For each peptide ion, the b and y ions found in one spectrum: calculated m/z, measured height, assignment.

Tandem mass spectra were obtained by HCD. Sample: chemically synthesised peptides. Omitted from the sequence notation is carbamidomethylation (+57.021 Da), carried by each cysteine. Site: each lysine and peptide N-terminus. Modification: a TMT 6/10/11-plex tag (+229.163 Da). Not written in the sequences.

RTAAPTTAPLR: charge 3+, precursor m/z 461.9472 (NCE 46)
175.1190/100.0 = y1; 193.1315/6.0 = y3 2+; 193.6393/16.0 = b1 2+; 244.1631/20.0 = b2 2+; 279.6817/17.0 = b3 2+; 288.2030/13.0 = y2
315.2003/21.0 = b4 2+; 363.7266/14.0 = b5 2+; 385.2558/41.0 = y3; 386.2713/15.0 = b1; 414.2505/20.0 = b6 2+; 456.2929/39.0 = y4
464.7743/22.0 = b7 2+; 487.3190/8.0 = b2; 500.2929/5.0 = b8 2+; 557.3406/43.0 = y5; 558.3561/39.0 = b3; 629.3932/28.0 = b4
658.3882/47.0 = y6; 755.4410/31.0 = y7; 826.4781/5.0 = y8; 827.4937/10.0 = b6

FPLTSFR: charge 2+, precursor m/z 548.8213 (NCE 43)
175.1190/75.0 = y1; 322.1874/7.0 = y2; 377.2386/100.0 = b1; 409.2194/8.0 = y3; 474.2914/11.0 = b2; 510.2671/13.0 = y4
587.3754/29.0 = b3; 623.3511/6.0 = y5; 688.4232/20.0 = b4; 720.4039/72.0 = y6; 775.4551/13.0 = b5

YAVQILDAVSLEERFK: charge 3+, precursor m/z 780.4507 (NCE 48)
340.2263/10.0 = y3 2+; 376.2757/47.0 = y1; 393.2336/81.0 = b1; 404.7476/11.0 = y4 2+; 464.2707/100.0 = b2; 469.2689/2.0 = y5 2+
523.3442/32.0 = y2; 525.8109/3.0 = y6 2+; 563.3391/78.0 = b3; 569.3269/3.0 = y7 2+; 654.3797/12.0 = y9 2+; 679.4453/10.0 = y3
691.3976/89.0 = b4; 768.4352/3.0 = y11 2+; 804.4817/24.0 = b5; 808.4879/11.0 = y4; 917.5658/3.0 = b6; 937.5305/4.0 = y5
1032.5928/10.0 = b7; 1050.6145/3.0 = y6; 1103.6299/3.0 = b8; 1137.6465/7.0 = y7; 1236.7150/2.0 = y8; 1289.7302/2.0 = b10
1307.7521/9.0 = y9; 1422.7791/5.0 = y10; 1535.8630/3.0 = y11

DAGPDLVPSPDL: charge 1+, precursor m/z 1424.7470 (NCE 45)
247.1288/2.0 = y2; 344.1816/7.0 = y3; 345.1971/51.0 = b1; 416.2343/23.0 = b2; 431.2137/1.0 = y4; 473.2557/23.0 = b3
570.3085/4.0 = b4; 685.3354/100.0 = b5; 798.4195/5.0 = b6

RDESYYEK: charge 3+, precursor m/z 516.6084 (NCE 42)
193.6393/7.0 = b1 2+; 251.1528/47.0 = b2 2+; 315.6741/35.0 = b3 2+; 359.1901/19.0 = b4 2+; 376.2757/76.0 = y1; 386.2713/5.0 = b1
440.7217/13.0 = b5 2+; 501.2982/10.0 = b2; 505.3183/100.0 = y2; 522.2534/18.0 = b6 2+; 586.7747/16.0 = b7 2+; 630.3409/9.0 = b3
668.3817/49.0 = y3; 717.3729/6.0 = b4; 831.4450/11.0 = y4; 880.4362/9.0 = b5; 918.4770/6.0 = y5; 1043.4995/4.0 = b6

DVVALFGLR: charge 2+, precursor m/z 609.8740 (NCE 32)
175.1190/65.0 = y1; 288.2030/2.0 = y2; 345.1971/55.0 = b1; 444.2656/36.0 = b2; 492.2929/10.0 = y4; 543.3340/45.0 = b3
605.3770/14.0 = y5; 614.3711/100.0 = b4; 676.4141/29.0 = y6; 727.4551/98.0 = b5; 775.4825/40.0 = y7; 874.5509/89.0 = y8
931.5450/68.0 = b7; 1044.6292/21.0 = b8

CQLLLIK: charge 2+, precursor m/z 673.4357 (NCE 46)
376.2757/55.0 = y1; 390.2009/67.0 = b1; 489.3598/29.0 = y2; 518.2595/100.0 = b2; 602.4438/22.0 = y3; 631.3435/87.0 = b3
715.5280/11.0 = y4; 744.4276/58.0 = b4; 828.6120/2.0 = y5; 857.5116/19.0 = b5; 970.5957/1.0 = b6

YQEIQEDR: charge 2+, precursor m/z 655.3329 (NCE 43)
175.1190/100.0 = y1; 274.1272/2.0 = y4 2+; 290.1459/37.0 = y2; 393.2336/24.0 = b1; 419.1885/6.0 = y3; 521.2921/28.0 = b2
547.2471/5.0 = y4; 650.3347/72.0 = b3; 660.3311/18.0 = y5; 763.4188/16.0 = b4; 789.3737/6.0 = y6; 891.4774/9.0 = b5
917.4323/7.0 = y7; 1020.5200/3.0 = b6; 1135.5469/7.0 = b7

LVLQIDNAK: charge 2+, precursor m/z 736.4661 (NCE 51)
343.2543/100.0 = b1; 376.2757/13.0 = y1; 442.3227/49.0 = b2; 447.3128/8.0 = y2; 555.4067/16.0 = b3; 561.3558/6.0 = y3
676.3827/3.0 = y4; 683.4653/6.0 = b4; 789.4668/1.0 = y5